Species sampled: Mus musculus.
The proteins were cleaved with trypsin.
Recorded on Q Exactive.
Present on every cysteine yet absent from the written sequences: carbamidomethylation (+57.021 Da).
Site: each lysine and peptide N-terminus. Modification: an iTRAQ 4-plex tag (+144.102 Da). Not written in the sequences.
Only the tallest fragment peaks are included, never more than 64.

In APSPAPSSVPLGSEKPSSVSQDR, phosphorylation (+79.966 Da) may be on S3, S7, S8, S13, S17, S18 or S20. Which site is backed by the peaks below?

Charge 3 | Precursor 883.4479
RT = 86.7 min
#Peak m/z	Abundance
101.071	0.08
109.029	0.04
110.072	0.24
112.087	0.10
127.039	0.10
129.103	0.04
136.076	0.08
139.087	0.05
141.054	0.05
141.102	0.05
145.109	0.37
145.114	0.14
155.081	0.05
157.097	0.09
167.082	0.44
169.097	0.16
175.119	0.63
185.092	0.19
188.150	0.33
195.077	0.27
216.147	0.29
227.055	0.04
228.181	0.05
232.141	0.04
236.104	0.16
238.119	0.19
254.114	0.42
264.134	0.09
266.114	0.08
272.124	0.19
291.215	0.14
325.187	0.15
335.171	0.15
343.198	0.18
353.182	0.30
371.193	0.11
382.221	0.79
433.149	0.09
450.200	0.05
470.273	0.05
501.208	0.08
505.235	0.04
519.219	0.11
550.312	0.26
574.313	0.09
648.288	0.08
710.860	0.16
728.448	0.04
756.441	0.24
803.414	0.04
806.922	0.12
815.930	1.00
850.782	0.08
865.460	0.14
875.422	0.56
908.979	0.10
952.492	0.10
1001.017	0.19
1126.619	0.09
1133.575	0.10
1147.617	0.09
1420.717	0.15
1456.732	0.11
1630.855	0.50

The ions b5 at 648.288, y17++ at 952.492 and y18++ at 1001.017 fit S3 and not S7. It is S3, and not S8, that fits y16++ at 908.979, y17++ at 952.492 and y18++ at 1001.017. Agreement with y14++ at 815.930, y18++ at 1001.017 and y14 at 1630.855 is found for S3 but not for S13. S3 bears the modification, and the peptide is APS(+79.97)PAPSSVPLGSEKPSSVSQDR.

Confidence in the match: high, 99%
Peak assignments:
101.071,immonium Q
112.087,immonium R-NH3
141.102,PA-CO internal
145.109,cleaved tag
157.097,PS-CO internal
167.082,PS-H2O internal
169.097,PA internal
175.119,y1
185.092,PS internal
188.150,a1
216.147,b1
254.114,PSS-H2O internal
272.124,PSS internal
353.182,PAPS internal
371.193,PSSV internal
382.221,b3-H3PO4
433.149,PS(+79.97)PA internal
505.235,y4
550.312,b5-H3PO4
574.313,y9++
648.288,b5
710.860,y12++
756.441,PLGSEK internal
806.922,y14-H2O++
815.930,y14++
850.782,p-H3PO4+++
865.460,y15++
875.422,y8
908.979,y16++
952.492,y17++
1001.017,y18++
1147.617,y9
1420.717,y12
1630.855,y14